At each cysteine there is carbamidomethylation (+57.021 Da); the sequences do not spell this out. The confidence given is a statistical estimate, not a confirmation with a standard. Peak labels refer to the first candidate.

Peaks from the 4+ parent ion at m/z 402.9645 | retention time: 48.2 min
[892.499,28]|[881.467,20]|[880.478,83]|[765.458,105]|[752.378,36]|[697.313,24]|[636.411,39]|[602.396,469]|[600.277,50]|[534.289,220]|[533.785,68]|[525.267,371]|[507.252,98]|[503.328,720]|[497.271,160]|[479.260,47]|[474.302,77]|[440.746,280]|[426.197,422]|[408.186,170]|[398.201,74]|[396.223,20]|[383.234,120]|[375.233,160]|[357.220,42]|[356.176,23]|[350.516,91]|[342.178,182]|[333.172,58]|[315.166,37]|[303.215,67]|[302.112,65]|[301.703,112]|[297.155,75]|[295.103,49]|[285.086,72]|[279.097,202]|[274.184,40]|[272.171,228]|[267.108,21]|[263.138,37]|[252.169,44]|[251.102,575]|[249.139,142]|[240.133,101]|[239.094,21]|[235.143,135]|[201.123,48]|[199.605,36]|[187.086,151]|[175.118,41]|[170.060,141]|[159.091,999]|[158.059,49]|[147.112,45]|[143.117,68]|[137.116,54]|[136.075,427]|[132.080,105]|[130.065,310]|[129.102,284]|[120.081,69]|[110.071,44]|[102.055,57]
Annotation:
  147.112 y1
  303.215 y2
  503.328 y4
  252.169 y4++
  602.396 y5
  301.703 y5++
  765.458 y6
  383.234 y6++
  880.478 y7
  440.746 y7++
  533.785 y8++
  315.166 b3
  129.102 y1-H2O
  297.155 b3-H2O
  426.197 b4-H2O
  525.267 b5-H2O
  263.138 b5-H2O++
  356.176 b6-H2O++
  102.055 a1
  201.123 int VT
  251.102 int DY-CO
  279.097 int DY
  302.112 int WD
  136.075 immonium Y
  159.091 immonium W
Leading candidate: EGKEVWDYVTVRK
How sure: 0.99
Modifications: none
Chemical formula: C73H113N19O22
Taxon: Homo sapiens
Residues the ladder does not order: E1-K3, E4-V5, T10-V11

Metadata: Organism(s): Homo sapiens. Sample details: extract: whole proteome; method: triplex SILAC (light/medium/heavy), basic reversed-phase fractionation, Q Exactive; silac mix: light lenalidomide 1 uM, medium lenalidomide 10 uM, heavy DMSO; fraction: 07. Fragmentation: HCD.